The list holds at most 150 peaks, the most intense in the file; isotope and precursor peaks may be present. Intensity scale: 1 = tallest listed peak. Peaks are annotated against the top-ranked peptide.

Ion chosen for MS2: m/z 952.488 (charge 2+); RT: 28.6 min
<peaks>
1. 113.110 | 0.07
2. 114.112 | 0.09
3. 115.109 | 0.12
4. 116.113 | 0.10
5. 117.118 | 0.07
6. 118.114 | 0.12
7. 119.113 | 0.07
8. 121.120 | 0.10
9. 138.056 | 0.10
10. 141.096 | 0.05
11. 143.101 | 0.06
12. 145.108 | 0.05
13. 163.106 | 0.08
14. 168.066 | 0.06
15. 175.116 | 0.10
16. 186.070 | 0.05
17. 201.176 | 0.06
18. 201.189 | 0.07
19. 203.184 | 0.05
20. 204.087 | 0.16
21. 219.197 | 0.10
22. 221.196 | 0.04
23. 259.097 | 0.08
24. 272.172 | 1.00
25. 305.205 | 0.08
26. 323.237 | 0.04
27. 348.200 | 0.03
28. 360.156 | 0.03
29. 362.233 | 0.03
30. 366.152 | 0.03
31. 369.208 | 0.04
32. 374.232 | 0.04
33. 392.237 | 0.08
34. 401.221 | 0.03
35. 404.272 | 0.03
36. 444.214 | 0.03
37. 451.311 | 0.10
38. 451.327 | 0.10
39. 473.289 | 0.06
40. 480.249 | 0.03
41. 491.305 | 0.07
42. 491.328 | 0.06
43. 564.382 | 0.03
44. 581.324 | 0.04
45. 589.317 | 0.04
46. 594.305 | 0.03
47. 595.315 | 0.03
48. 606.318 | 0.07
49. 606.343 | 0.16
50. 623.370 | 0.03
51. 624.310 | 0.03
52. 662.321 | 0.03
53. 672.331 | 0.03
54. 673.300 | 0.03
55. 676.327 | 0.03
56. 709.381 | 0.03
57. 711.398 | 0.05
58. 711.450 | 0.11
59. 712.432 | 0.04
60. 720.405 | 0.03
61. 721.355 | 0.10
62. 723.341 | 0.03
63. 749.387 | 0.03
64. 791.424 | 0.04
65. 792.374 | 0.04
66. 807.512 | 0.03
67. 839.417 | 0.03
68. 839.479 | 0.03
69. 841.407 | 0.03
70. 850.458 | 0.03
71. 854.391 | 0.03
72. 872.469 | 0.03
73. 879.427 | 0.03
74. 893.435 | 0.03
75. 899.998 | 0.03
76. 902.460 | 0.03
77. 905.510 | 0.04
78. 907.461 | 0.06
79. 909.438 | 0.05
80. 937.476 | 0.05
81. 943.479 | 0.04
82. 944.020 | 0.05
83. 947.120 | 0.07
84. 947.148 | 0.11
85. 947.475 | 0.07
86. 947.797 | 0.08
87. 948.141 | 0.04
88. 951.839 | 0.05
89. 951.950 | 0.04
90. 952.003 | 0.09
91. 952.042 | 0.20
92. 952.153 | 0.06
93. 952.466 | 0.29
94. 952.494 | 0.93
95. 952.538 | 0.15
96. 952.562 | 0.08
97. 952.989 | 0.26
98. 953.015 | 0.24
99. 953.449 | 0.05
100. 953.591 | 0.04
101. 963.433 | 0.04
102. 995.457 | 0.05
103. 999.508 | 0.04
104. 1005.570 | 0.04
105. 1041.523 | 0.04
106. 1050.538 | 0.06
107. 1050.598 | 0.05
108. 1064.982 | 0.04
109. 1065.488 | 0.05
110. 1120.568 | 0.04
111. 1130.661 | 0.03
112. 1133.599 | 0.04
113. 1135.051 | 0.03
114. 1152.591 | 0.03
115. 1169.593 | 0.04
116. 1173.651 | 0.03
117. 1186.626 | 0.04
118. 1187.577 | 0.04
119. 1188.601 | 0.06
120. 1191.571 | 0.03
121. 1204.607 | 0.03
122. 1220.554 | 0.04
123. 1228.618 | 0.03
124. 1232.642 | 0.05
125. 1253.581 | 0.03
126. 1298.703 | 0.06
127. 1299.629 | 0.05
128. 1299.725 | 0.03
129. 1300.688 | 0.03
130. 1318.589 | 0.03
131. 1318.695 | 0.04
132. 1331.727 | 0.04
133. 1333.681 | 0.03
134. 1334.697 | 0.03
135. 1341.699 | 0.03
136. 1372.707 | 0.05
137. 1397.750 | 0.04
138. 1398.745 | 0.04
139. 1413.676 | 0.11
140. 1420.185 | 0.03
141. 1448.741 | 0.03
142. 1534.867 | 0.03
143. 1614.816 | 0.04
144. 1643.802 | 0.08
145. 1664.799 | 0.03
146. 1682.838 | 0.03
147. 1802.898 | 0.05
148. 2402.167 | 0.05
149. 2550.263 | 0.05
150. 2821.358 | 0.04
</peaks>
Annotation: 175.116 y1 | 272.172 y2 | 444.214 y4 | 672.331 y6 | 999.508 y9 | 1413.676 y13 | 392.237 b1 | 491.305 b2 | 606.343 b3 | 721.355 b4 | 1133.599 b8 | 1232.642 b9 | 1331.727 b10 | 589.317 b3-NH3 | 1614.816 b13-H2O | 943.479 p-H2O++ | 952.494 p++ | 113.110 reporter ion | 114.112 reporter ion | 115.109 reporter ion | 116.113 reporter ion | 117.118 reporter ion | 118.114 reporter ion | 119.113 reporter ion | 121.120 reporter ion | 952.989 p++ 13C
Candidate: (+304.21)-SVN(+0.98)DAIVEVVEGDPR (0.98)
Elemental formula: C74[13C]7H134N21[15N]O30
Matched intensity: 38%
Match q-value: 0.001
From protein: UspA domain-containing protein (Ahy_B06g080546, A0A444YI97)

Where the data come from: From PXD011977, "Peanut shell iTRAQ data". The sample comes from Arachis hypogaea. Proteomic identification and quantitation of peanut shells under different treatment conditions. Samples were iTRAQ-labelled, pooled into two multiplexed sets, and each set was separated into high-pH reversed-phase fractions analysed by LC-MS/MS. The sample: run type: fraction series; material: shell; extract: high-pH reversed-phase peptide fraction; itraq channels: mixed treatment conditions. Digestion: trypsin. The spectra were recorded on TripleTOF 5600.